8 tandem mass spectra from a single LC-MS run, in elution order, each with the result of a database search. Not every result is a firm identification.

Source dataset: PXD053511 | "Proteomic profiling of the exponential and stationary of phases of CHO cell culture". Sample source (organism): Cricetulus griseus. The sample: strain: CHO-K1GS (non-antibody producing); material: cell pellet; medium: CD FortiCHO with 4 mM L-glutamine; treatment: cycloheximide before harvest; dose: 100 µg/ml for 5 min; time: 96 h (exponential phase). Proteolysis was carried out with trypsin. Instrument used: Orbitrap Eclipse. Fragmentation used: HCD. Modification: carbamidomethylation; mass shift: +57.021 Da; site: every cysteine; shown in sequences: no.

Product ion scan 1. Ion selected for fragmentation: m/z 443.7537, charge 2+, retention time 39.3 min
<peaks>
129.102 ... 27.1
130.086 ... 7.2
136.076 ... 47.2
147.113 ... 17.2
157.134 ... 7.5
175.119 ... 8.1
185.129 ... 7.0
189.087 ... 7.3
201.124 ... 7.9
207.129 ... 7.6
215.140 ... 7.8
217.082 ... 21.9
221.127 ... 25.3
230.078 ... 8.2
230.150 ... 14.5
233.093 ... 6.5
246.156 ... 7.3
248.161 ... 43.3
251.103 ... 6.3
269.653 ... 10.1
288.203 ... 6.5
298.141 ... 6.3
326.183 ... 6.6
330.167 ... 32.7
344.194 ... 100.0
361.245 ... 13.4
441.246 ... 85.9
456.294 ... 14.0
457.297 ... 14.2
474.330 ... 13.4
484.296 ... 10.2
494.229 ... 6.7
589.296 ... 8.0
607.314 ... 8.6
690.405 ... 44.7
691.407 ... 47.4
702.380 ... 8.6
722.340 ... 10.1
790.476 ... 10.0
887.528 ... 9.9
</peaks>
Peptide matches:
* TLDTPAIR, probability 75%
* ALLVEDAR, probability 5%
The evidence is split between these peptides.
Measured neutral mass: 885.493 Da
Fragment assignments, assuming the first: 330.167 b3, 456.294 y4, 175.119 y1, 215.140 b2, 288.203 y2

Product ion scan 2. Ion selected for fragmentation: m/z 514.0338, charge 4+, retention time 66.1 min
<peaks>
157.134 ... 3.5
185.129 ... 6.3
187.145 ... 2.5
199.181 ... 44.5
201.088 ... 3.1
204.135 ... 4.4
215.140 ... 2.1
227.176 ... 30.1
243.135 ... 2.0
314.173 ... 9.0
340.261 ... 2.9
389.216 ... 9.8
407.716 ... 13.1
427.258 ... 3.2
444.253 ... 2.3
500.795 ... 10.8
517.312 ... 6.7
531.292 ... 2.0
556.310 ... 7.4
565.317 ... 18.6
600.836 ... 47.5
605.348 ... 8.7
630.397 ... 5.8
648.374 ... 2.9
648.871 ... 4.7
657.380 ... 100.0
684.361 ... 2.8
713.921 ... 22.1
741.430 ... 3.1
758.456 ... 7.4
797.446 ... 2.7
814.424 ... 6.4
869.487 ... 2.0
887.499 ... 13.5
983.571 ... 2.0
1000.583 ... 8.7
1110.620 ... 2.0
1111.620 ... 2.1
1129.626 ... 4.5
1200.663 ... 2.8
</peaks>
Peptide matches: unassigned
Measured neutral mass: 2052.106 Da
Several fragments fit a peptide of similar m/z: ILLAELEQLKGQGK [z=3] - 204.135 y2, 227.176 b2, 340.261 b3, 389.216 y4, 517.312 y5, 630.397 y6, 758.456 y7, 887.499 y8, 1000.583 y9, 1129.626 y10, 1200.663 y11

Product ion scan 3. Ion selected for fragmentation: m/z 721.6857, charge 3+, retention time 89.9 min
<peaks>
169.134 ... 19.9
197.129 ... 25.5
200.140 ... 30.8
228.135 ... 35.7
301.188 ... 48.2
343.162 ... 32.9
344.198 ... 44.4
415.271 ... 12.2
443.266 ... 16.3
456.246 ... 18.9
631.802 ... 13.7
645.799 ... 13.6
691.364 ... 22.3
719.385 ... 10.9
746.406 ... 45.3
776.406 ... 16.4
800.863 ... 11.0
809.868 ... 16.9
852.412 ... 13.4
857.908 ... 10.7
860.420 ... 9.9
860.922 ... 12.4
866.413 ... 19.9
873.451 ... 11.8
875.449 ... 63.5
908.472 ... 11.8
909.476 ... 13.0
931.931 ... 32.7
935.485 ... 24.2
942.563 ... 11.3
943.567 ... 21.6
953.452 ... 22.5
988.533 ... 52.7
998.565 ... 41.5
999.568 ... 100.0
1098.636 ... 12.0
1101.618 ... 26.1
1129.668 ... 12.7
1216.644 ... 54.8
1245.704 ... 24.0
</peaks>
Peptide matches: no confident match
Measured neutral mass: 2162.035 Da
Several fragments fit a peptide of similar m/z: NLDLLEGAIESAAK [z=2] - 228.135 b2, 343.162 b3, 456.246 b4, 746.406 y8, 875.449 y9, 988.533 y10, 1101.618 y11, 1216.644 y12

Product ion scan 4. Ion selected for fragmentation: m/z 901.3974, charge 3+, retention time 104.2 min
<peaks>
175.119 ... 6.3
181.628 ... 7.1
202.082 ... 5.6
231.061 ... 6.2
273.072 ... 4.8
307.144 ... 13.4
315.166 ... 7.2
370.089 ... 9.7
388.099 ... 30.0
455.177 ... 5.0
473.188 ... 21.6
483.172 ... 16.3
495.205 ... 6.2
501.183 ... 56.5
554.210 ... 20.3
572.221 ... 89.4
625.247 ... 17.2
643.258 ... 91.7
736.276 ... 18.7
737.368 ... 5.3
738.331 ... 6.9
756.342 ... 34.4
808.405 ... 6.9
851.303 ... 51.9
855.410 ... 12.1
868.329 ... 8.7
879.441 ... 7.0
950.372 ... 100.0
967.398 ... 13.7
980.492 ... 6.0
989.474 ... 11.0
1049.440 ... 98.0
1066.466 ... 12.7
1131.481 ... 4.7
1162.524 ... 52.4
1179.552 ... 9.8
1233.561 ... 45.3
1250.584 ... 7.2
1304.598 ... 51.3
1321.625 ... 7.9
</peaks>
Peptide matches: unknown
Measured neutral mass: 2701.170 Da

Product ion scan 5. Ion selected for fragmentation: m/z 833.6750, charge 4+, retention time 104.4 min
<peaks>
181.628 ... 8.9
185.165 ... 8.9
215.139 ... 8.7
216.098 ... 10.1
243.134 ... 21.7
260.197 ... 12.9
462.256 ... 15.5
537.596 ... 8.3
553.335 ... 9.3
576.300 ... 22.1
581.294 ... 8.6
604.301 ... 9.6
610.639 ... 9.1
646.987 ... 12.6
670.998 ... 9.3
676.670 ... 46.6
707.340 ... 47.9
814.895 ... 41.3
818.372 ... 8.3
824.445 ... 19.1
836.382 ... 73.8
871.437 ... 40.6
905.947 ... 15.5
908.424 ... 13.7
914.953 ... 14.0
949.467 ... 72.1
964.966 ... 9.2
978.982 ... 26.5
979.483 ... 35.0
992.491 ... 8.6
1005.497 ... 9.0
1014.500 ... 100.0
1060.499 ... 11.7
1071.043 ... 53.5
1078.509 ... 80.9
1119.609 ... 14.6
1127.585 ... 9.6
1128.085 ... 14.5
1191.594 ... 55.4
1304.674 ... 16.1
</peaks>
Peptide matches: no reliable match
Measured neutral mass: 3330.671 Da

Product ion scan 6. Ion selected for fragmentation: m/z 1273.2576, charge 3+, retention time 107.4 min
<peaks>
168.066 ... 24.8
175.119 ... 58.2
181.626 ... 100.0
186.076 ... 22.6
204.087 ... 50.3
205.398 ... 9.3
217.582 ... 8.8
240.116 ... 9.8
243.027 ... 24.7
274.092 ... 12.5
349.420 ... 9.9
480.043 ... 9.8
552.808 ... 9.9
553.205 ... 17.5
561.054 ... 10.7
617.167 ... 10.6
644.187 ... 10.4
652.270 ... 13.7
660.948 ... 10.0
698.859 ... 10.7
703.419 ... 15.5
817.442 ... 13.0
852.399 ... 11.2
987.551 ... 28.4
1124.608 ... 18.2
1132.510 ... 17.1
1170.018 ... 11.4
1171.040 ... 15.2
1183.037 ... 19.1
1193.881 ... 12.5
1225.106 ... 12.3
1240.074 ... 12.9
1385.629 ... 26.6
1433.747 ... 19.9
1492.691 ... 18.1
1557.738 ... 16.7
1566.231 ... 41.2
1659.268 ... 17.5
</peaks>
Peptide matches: none found
Measured neutral mass: 3816.751 Da

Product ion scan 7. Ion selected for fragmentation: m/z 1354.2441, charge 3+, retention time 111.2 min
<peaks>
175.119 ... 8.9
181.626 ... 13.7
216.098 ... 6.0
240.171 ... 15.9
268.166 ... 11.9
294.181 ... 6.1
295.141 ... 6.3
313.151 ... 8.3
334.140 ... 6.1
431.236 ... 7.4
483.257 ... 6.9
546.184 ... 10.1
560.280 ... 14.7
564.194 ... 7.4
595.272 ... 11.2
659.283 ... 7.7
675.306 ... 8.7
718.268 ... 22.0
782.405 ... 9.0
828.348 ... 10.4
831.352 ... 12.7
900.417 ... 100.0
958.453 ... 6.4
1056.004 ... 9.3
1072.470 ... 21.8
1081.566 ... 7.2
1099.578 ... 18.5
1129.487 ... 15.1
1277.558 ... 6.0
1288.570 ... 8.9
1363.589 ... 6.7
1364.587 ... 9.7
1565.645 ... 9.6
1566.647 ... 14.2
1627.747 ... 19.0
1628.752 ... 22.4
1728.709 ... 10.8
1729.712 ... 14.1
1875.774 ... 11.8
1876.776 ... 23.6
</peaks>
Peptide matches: no confident match
Measured neutral mass: 4059.710 Da

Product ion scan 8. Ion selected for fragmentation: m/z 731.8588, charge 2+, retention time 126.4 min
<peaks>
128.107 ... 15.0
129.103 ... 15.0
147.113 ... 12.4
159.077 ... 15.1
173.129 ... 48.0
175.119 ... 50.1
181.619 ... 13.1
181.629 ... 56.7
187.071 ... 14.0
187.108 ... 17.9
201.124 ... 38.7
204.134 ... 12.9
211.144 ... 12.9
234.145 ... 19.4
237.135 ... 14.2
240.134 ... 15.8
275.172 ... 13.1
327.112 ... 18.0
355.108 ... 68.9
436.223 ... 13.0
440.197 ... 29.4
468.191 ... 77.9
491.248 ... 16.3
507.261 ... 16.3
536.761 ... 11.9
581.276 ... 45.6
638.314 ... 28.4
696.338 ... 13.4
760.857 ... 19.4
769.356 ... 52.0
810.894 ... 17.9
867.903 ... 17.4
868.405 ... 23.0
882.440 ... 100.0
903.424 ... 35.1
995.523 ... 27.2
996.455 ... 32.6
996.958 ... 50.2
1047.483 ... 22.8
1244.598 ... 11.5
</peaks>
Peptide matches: unidentified
Measured neutral mass: 1461.703 Da